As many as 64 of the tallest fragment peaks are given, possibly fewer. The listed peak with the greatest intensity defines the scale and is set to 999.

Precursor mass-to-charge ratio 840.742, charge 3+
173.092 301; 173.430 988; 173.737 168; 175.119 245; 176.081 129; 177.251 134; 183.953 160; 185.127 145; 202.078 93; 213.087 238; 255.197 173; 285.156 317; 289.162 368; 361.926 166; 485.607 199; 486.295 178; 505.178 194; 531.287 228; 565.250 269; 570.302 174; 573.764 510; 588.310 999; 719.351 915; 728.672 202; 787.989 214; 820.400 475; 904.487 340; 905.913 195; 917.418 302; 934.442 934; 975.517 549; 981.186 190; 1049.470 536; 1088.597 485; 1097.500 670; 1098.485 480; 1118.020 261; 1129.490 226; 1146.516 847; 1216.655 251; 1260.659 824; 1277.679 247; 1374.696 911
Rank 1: TALAIRYDALGDNPDNTMGLENR - 99%
Mods: none
Molecular formula: C105H170N32O38S
Monoisotopic mass: 2519.2075 Da
Cleavages seen: 14 of 22
Protein match: Matrix attachment region binding protein (marb, Q1H8M3)
Fragment ions: [(173.092, "b2"), (175.119, "y1"), (185.127, "int AL"), (213.087, "int PD"), (289.162, "y2"), (531.287, "y4"), (565.250, "y10-NH3^2+"), (570.302, "y5-H2O"), (573.764, "y10^2+"), (588.310, "y5"), (719.351, "y6"), (820.400, "y7"), (904.487, "b8"), (917.418, "y8-NH3"), (934.442, "y8"), (975.517, "b9"), (1049.470, "y9"), (1118.020, "y20^2+"), (1129.490, "y10-NH3"), (1146.516, "y10"), (1260.659, "b12"), (1374.696, "b13")]

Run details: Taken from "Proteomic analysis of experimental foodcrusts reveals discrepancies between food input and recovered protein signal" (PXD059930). Digestion was done with trypsin. Fragmentation: HCD; instrument: Orbitrap Fusion.